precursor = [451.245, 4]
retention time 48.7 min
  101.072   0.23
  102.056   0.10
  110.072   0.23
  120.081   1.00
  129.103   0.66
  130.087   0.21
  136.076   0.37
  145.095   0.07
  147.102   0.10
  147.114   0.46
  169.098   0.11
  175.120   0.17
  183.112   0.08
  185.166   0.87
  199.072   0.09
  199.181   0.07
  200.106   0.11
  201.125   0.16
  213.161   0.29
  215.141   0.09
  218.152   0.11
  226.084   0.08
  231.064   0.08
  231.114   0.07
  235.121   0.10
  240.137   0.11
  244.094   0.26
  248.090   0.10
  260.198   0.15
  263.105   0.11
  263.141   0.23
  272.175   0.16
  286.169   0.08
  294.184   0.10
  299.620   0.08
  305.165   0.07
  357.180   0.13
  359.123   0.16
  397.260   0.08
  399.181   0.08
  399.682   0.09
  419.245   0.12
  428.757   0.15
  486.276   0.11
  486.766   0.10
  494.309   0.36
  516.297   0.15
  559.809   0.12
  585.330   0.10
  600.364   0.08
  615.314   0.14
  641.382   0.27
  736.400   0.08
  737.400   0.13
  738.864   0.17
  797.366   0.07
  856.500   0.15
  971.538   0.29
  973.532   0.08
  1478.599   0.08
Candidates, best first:
#1 LVIDDQFN(+0.98)SKFPHIK, 0.99
Calculated mass: 1800.9410 Da | Protein: Dihydrolipoyl dehydrogenase, mitochondrial (LPD1, P09624) | Protein positions: 328-342 | Organism: Saccharomyces cerevisiae | Measured neutral mass: 1800.951 Da | Order not shown by the fragments: L1-V2, D4-Q6, S9-K10
Peak labels: 147.114 y1+, 260.198 y2+, 397.260 y3+, 494.309 y4+, 641.382 y5+, 856.500 y7+, 428.757 y7++, 286.169 y7+++, 971.538 y8+, 486.276 y8++, 559.809 y9++, 738.864 y12++, 213.161 b2+, 129.103 y1-H2O+, 130.087 y1-NH3+, 615.314 y10-NH3++, 185.166 a2+, 231.064 DD internal, 235.121 PH internal, 244.094 DQ internal, 263.105 FN(+0.98) internal, 359.123 DDQ internal, 101.072 immonium Q, 110.072 immonium H, 120.081 immonium F

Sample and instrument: Taxonomy: Saccharomyces cerevisiae. Sample details: material: mitochondria; genotype: fmp40 deletion; method: Orbitrap Exploris 480, DDA positive mode. Proteolytic enzyme: trypsin. Peptide fragmentation: HCD.